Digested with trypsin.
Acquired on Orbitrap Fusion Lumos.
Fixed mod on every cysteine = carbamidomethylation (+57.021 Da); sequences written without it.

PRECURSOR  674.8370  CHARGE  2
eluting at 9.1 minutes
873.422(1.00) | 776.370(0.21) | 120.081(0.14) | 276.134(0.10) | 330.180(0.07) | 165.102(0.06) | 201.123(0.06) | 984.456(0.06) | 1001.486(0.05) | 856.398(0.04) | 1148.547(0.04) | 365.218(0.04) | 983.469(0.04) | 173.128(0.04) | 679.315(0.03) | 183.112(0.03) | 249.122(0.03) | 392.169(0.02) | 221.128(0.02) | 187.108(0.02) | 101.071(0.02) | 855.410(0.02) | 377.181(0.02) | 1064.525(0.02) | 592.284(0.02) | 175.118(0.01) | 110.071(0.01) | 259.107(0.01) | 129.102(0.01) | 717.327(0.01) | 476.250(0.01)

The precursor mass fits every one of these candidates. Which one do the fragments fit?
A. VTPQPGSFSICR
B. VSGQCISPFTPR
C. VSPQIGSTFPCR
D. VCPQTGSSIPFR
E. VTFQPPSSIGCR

Best fit: E

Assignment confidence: 99%
Annotation: imm(Q) = 101.071, imm(F) = 120.081, a2 = 173.128, y1 = 175.118, b2-18 = 183.112, b2 = 201.123, internal-TF-28 = 221.128, internal-TF = 249.122, internal-FQ = 276.134, b3-18 = 330.180, internal-TFQ = 377.181, y3 = 392.169, b4 = 476.250, y5 = 592.284, y6 = 679.315, y7 = 776.370, y8-18 = 855.410, y8-17 = 856.398, y8 = 873.422, y9-18 = 983.469, y9-17 = 984.456, y9 = 1001.486, y10 = 1148.547